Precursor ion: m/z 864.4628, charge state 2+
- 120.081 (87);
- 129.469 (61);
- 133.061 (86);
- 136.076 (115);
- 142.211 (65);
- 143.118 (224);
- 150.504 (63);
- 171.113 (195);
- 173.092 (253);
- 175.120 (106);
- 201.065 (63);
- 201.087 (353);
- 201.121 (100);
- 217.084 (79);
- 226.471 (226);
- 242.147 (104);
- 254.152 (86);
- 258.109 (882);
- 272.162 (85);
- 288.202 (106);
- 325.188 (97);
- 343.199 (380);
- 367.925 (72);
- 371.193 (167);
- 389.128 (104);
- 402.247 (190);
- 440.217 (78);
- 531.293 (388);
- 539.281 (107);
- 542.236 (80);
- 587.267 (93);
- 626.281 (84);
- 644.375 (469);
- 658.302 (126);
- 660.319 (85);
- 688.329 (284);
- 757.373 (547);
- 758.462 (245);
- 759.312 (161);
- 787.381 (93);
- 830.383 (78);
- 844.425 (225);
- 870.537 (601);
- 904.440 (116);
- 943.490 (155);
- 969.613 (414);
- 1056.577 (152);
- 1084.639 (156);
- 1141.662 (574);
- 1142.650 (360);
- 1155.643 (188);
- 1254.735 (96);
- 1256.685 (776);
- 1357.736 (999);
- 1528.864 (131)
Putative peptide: AEGLTDGDVLLLENIR (high, 99%)
Formula: C74H126N20O27 | Theoretical neutral mass: 1726.9101 Da | Mass error: +0.5 ppm | Explained intensity: 65% | Cleavages seen: 13 of 15 | Neutral mass: 1726.911 Da | Order taken from the database: A1-E2
Annotation:
y1: 175.120
y2: 288.202
y3: 402.247
y4: 531.293
y5: 644.375
y7: 870.537
y8: 969.613
y9: 1084.639
y10: 1141.662
y11: 1256.685
y12: 1357.736
b2: 201.087
b3: 258.109
b4: 371.193
b6: 587.267
b8: 759.312
b7-H2O: 626.281
a2: 173.092
a4: 343.199
int(GL-CO): 143.118
int(GL): 171.113
int(TD): 217.084
int(GLT-H2O): 254.152
int(GLT): 272.162
int(TDGD): 389.128

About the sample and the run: Conditions of this sample: organism: Mycobacterium smegmatis; material: cell lysate immunoprecipitate; treatment: anti-FLAG pull-down; time: 12 h growth. The peptides come from proteins digested with trypsin. Run on orbitrap, fragmented with HCD.